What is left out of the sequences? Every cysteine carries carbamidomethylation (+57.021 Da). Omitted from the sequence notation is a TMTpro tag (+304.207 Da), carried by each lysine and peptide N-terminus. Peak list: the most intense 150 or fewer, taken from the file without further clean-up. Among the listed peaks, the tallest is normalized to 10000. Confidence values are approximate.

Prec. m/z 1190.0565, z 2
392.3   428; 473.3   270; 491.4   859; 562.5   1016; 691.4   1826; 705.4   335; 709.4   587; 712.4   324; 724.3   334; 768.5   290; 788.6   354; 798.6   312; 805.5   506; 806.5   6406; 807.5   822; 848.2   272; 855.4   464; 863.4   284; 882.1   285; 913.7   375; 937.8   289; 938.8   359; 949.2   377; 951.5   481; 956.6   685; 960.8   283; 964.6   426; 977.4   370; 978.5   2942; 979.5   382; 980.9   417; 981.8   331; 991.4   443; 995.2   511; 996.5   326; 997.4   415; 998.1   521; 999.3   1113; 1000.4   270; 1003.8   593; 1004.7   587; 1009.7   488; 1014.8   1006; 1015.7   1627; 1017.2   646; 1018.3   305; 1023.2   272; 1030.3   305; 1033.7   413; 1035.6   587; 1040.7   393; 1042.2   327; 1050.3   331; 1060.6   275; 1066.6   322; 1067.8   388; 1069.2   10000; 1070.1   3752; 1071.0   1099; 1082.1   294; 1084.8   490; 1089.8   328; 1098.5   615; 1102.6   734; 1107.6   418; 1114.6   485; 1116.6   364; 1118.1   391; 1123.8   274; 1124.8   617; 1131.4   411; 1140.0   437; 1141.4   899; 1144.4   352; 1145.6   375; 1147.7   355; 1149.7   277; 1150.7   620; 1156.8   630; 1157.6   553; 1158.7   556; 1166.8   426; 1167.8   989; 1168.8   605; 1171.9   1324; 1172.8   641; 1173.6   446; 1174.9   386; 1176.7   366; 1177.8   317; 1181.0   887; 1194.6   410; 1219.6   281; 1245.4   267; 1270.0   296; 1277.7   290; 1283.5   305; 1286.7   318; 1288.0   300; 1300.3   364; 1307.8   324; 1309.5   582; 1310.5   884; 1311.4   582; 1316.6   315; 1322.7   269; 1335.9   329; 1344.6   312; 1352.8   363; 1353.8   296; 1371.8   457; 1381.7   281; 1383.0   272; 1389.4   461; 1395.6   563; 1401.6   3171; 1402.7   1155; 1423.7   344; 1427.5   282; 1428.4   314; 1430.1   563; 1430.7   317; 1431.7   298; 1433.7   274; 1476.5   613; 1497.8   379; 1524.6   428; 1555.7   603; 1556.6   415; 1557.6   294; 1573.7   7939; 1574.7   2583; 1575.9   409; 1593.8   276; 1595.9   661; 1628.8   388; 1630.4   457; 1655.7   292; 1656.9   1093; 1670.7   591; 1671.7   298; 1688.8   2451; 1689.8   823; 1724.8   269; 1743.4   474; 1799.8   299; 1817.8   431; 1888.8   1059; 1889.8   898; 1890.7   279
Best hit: SVAEN[Deamidated]GDTDTQTSMFLDSR (very high)
Modified residues: deamidation on N5; Monoisotopic mass: 2378.0868 Da; Mass error: +4.9 ppm; From protein: ZZ-type zinc finger-containing protein 3 (ZZZ3, Q8IYH5); Taxon: Homo sapiens; Neutral mass: 2378.098 Da
Ions assigned:
392.3 → b1
491.4 → b2
562.5 → b3
691.4 → b4
768.5 → y6
806.5 → b5
807.5 → b5 M+1
855.4 → y7
863.4 → b6
956.6 → y8
978.5 → b7
979.5 → b7 M+1
1066.6 → y9-H2O
1181.0 → p-H2O^2
1194.6 → b9
1277.7 → b10-H2O
1401.6 → y12
1402.7 → y12 M+1
1423.7 → b11
1555.7 → y14-H2O
1573.7 → y14
1574.7 → y14 M+1
1593.8 → b13-H2O
1670.7 → y15-H2O
1688.8 → y15
1689.8 → y15 M+1
1724.8 → b14-H2O
1799.8 → y16-H2O
1817.8 → y16
1888.8 → y17

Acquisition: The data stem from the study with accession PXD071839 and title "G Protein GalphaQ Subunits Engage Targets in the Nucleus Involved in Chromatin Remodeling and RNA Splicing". Source species: Homo sapiens. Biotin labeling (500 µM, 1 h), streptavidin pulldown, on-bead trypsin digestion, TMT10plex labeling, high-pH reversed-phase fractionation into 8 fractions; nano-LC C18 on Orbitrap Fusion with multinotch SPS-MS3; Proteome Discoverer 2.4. Sample conditions: strain: HEK293A; material: cells; extract: streptavidin pulldown of biotinylated proteins; multiplexed conditions: Galphaq(Q209L)-TurboID, Galphaq(wild type)-TurboID, TurboID-CaaX control. The protein sample was treated with trypsin for digestion. Fragmentation was carried out by CID, with Orbitrap Fusion as the instrument. MS2 resolution: low (0.5 m/z tolerance).